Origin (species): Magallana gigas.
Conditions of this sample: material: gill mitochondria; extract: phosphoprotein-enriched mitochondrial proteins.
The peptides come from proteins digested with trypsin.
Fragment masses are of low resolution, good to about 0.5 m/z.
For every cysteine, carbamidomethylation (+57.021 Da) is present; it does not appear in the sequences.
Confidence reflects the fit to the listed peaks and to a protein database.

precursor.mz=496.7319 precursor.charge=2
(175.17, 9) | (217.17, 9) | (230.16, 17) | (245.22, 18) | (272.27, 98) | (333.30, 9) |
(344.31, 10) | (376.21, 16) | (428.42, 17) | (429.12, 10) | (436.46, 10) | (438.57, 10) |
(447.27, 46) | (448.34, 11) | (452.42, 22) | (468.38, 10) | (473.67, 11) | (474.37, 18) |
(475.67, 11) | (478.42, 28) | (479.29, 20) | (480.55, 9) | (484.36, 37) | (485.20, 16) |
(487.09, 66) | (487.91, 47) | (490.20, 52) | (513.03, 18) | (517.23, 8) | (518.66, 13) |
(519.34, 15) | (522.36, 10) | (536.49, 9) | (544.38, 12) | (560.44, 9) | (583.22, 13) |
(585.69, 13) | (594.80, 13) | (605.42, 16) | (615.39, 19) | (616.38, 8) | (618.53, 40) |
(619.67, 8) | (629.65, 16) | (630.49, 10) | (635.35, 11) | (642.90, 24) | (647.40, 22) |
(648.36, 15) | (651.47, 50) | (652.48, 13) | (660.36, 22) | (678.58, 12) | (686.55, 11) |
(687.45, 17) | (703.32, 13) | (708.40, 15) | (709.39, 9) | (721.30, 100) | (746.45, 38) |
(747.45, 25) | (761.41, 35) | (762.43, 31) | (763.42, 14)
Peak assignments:
| m/z | ion |
|---|---|
| 175.17 | y1 |
| 272.27 | y2 |
| 333.30 | b3 |
| 474.37 | y4 |
| 519.34 | b4 |
| 660.36 | y5 |
| 703.32 | b6-H2O |
| 721.30 | b6 |
ID: FGQWSDPR - strong
Chemical formula: C45H61N13O13 | Calculated mass: 991.4512 Da | Matched intensity: 21% | Cleavages seen: 4 of 7